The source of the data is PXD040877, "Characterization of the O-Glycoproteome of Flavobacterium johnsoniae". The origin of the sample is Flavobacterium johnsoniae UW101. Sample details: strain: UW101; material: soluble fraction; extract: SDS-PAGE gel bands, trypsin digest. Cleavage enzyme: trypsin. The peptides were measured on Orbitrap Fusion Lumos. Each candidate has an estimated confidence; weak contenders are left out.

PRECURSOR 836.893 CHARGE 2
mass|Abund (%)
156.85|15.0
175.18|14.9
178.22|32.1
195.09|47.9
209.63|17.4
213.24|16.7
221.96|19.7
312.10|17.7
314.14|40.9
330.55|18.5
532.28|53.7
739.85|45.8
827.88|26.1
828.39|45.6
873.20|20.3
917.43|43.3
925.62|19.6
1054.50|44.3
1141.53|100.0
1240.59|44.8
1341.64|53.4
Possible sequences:
  HGHTVSHGVNDAQGTR (probable)
Molecular formula: C67H105N27O24
Explained intensity: 60%
Bond coverage: 6 of 15
Species: Flavobacterium johnsoniae
Precursor neutral mass: 1671.771 Da
Specificity: one end was not made by the enzyme
What each peak is: 195.09 b2 | 314.14 b3-H2O | 532.28 y5 | 739.85 y14²⁺ | 827.88 p-H2O²⁺ | 828.39 p-NH3²⁺ | 917.43 y9 | 1054.50 y10 | 1240.59 y12 | 1341.64 y13